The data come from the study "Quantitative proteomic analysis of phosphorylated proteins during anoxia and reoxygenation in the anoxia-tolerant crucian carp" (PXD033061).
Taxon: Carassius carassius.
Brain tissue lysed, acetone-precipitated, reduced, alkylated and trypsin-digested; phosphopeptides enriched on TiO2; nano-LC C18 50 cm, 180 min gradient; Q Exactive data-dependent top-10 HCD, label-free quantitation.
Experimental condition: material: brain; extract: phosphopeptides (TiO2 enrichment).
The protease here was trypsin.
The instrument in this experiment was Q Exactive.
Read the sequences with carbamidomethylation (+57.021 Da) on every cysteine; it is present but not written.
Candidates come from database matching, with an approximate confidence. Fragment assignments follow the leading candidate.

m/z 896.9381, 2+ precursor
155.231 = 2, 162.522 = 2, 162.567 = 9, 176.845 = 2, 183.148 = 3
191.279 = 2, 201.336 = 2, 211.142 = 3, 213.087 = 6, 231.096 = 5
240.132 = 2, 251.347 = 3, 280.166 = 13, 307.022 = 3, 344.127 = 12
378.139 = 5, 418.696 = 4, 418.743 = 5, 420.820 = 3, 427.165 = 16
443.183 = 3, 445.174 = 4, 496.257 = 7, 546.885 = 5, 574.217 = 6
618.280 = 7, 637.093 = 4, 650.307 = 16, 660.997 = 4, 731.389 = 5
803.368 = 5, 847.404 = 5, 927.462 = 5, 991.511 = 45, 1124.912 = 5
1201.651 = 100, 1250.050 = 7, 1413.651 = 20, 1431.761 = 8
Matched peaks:
731.389  y6
991.511  y8
496.257  y8^2
1201.651  y10
1431.761  y12
231.096  b2
213.087  b2-H2O
344.127  b3-H2O
445.174  b4-H2O
574.217  b5-H2O
183.148  int PL-CO
211.142  int PL
618.280  int PYIED
Possible sequences:
1. ETMTEPLPYIEDVQK, 90%
PTMs: none | Chemical formula: C79H125N17O28S | Monoisotopic mass: 1791.8601 Da | Error: +0.9 ppm | Cleavages seen: 5 of 14 | Precursor neutral mass: 1791.862 Da